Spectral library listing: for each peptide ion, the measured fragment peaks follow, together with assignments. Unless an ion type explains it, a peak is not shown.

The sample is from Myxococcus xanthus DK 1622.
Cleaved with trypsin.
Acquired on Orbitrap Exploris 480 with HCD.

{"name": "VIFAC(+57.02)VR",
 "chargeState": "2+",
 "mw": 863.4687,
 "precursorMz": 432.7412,
 "productMz": [261.159,274.186,326.666,379.143,417.190,505.256,652.325,765.411],
 "y": [1,1,3,2,2,18,100,9],
 "ann": ["int. IF","y2","y5(2+)","int. FAC(+57.02)","y3-NH3","y4","y5","y6"]}
Match confidence: good

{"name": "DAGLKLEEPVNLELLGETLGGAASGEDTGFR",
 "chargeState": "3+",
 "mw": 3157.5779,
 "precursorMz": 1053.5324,
 "productMz": [311.173,357.179,480.257,553.298,583.810,595.286,640.350,666.386,696.365,704.869,724.339,727.396,761.411,781.348,817.954,846.470,856.444,868.379,939.416,952.505,953.003,1010.465,1067.477,1124.499,1166.613,1237.585,1279.683,1338.635,1408.746,1467.690,1521.810,1524.698,1634.928,1637.775],
 "y": [7,8,14,7,9,7,18,6,7,36,5,10,24,30,13,7,27,32,37,7,10,16,43,100,8,19,8,16,13,8,12,23,10,6],
 "ann": ["int. PVN","b4","y4","int. PVNLE","b11(2+)","y5","b12(2+)","int. PVNLEL","b13-NH3(2+)","b13(2+)","y6","b7","b14(2+)","y7","b15(2+)","b16(2+)","b8","y8","y9","b18-H2O(2+)","b18-NH3(2+)","y10","y11","y12","b11","y13","b12","y14","b13","y15","b14","y16","b15","y17"]}
Match confidence: firm